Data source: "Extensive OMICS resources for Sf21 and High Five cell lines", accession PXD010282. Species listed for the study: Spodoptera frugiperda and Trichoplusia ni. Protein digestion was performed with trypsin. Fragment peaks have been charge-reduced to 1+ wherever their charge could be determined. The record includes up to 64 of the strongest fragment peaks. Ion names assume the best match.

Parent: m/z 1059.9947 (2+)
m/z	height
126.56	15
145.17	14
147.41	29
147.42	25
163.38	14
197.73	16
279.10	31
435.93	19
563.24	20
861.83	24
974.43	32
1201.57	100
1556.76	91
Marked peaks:
* 974.43 = y8
* 1201.57 = y10 +NL
* 1556.76 = y13 +NQL
* 279.10 = b2 +DY
* 563.24 = b5 +ANV
Plausible peptides:
- DYANVNQLNLSSFNNSYR (confidence 60%)
Measured neutral mass: 2117.975 Da